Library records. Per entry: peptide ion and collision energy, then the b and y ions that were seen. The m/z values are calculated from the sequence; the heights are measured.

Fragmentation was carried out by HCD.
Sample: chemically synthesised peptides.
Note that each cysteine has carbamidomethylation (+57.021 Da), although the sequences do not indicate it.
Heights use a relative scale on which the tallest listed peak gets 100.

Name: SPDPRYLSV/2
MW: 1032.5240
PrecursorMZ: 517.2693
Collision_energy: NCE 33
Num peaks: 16
118.086 10 y1
185.092 18 b2
205.118 19 y2
300.119 12 b3
358.672 2 b6++
367.713 1 y6++
415.214 6 b7++
458.730 1 b8++
473.753 14 y8++
553.273 2 b5
637.367 2 y5
716.336 3 b6
734.420 100 y6
829.420 9 b7
849.446 8 y7
916.452 4 b8

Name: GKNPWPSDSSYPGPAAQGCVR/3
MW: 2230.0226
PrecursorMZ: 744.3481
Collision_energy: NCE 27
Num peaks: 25
175.119 1 y1
186.124 6 b2
300.167 3 b3
429.716 34 y8++
434.218 1 y3
458.227 5 y9++
491.239 11 y4
506.753 100 y10++
583.299 7 b5
588.285 8 y11++
610.273 2 b11++
619.298 12 y5
687.310 1 b13++
690.335 16 y6
761.372 9 y7
824.873 9 y16++
858.425 21 y8
882.410 1 b8
915.447 23 y9
969.442 1 b9
1012.499 58 y10
1056.474 5 b10
1175.563 2 y11
1219.538 19 b11
1373.612 5 b13

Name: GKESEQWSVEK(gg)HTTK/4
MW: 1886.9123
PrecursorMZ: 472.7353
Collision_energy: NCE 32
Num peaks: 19
147.113 23 y1
186.124 37 b2
248.160 16 y2
266.124 9 b5++
315.166 19 b3
349.208 22 y3
402.198 16 b4
410.547 5 y9+++
429.227 22 y6++
478.762 44 y7++
486.267 33 y4
522.278 100 y8++
531.241 25 b5
615.317 30 y9++
659.299 29 b6
728.405 34 y5
857.448 56 y6
956.516 12 y7
1043.548 12 y8

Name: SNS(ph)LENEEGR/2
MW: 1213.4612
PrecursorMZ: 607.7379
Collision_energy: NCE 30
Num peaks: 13
175.119 7 y1
202.082 36 b2
232.140 26 y2
361.183 24 y3
367.159 13 y6++
369.081 11 b3
490.226 20 y4
564.222 3 y9++
604.269 80 y5
611.207 3 b5
733.311 100 y6
846.395 32 y7
1013.394 22 y8

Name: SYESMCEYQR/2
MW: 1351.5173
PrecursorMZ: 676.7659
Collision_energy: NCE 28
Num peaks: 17
175.119 14 y1
251.103 66 b2
303.178 12 y2
378.161 4 y5++
380.145 20 b3
443.681 5 y6++
466.241 19 y3
467.177 9 b4
487.197 2 y7++
551.718 5 y8++
595.283 21 y4
598.218 2 b5
633.250 2 y9++
755.314 61 y5
886.355 35 y6
973.387 100 y7
1102.429 77 y8

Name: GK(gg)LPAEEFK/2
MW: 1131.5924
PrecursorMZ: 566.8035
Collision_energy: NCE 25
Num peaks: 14
147.113 2 y1
294.181 6 y2
300.167 25 b2
413.251 43 b3
423.224 2 y3
538.293 10 y8++
552.266 2 y4
581.341 1 b5
623.304 2 y5
710.383 2 b6
720.356 100 y6
833.440 58 y7
839.426 4 b7
986.494 3 b8

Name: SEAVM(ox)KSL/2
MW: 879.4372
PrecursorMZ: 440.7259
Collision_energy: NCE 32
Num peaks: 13
132.102 11 y1
217.082 100 b2
219.134 7 y2
288.119 30 b3
297.170 7 y5++
332.689 3 y6++
347.229 39 y3
387.187 2 b4
494.264 44 y4
593.333 22 y5
664.370 40 y6
749.350 3 b7
793.412 2 y7

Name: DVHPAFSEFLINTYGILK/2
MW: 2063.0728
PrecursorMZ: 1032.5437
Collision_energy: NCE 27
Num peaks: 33
147.113 4 y1
215.103 1 b2
260.197 11 y2
352.162 100 b3
373.281 2 y3
430.302 7 y4
520.251 9 b5
593.366 5 y5
667.320 11 b6
694.413 6 y6
736.364 4 b13++
754.352 3 b7
808.456 10 y7
846.407 6 b15++
856.967 14 y15++
883.394 3 b8
902.949 2 b16++
921.540 9 y8
925.496 21 y16++
975.030 6 y17++
1030.463 4 b9
1034.625 6 y9
1143.547 6 b10
1181.693 6 y10
1256.631 7 b11
1310.735 3 y11
1370.674 4 b12
1397.767 10 y12
1544.836 8 y13
1615.873 6 y14
1634.785 2 b14
1691.806 2 b15
1712.926 52 y15

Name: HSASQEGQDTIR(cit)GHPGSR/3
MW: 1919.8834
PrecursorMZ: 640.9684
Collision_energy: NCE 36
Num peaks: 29
175.119 7 y1
208.616 1 y4++
225.098 33 b2
262.151 2 y2
277.146 7 y5++
296.135 5 b3
305.656 7 y6++
319.172 6 y3
320.638 7 b6++
349.149 3 b7++
383.167 7 b4
416.225 100 y4
440.741 1 y8++
470.691 2 b9++
511.226 14 b5
521.215 7 b10++
553.284 16 y5
610.306 81 y6
640.269 19 b6
697.290 6 b7
767.391 18 y7
825.349 10 b8
880.475 5 y8
940.375 12 b9
981.522 2 y9
1041.423 12 b10
1096.549 3 y10
1154.507 4 b11
1281.629 1 y12

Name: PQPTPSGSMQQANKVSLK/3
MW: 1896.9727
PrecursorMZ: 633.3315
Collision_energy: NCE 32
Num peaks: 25
147.113 11 y1
226.119 56 b2
260.197 3 y2
347.229 10 y3
424.219 2 b4
446.297 5 y4
574.392 3 y5
617.335 1 y11++
645.845 5 y12++
665.325 2 b7
688.435 5 y6
689.361 7 y13++
737.888 100 y14++
752.357 3 b8
759.472 7 y7
788.412 15 y15++
819.899 1 b16++
836.938 51 y16++
887.531 6 y8
1015.589 4 y9
1146.630 3 y10
1233.662 1 y11
1290.683 3 y12
1377.715 3 y13
1474.768 7 y14

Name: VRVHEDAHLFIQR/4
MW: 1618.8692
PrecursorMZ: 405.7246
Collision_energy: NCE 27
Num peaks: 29
175.119 13 y1
246.656 11 b4++
256.177 3 b2
282.169 4 y4++
303.178 31 y2
311.177 5 b5++
315.495 18 b8+++
338.711 6 y5++
353.189 5 b9+++
355.245 3 b3
368.690 19 b6++
402.212 5 b10+++
404.209 13 b7++
407.240 6 y6++
416.262 87 y3
442.759 5 y7++
472.738 98 b8++
492.304 10 b4
500.272 8 y8++
507.608 3 y12+++
529.281 21 b9++
563.330 100 y4
564.793 12 y9++
602.815 4 b10++
621.347 2 b5
676.414 19 y5
736.374 18 b6
807.411 44 b7
944.470 1 b8

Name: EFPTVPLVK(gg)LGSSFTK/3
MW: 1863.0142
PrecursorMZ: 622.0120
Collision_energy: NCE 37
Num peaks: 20
147.113 11 y1
248.160 22 y2
277.118 11 b2
395.229 16 y3
482.261 11 y4
491.272 9 y8++
540.806 7 y9++
569.293 15 y5
597.348 3 y10++
626.314 100 y6
645.874 61 y11++
695.409 5 y12++
739.398 82 y7
794.459 2 y14++
981.536 41 y8
1080.605 29 y9
1193.689 10 y10
1290.742 55 y11
1389.810 4 y12
1490.858 2 y13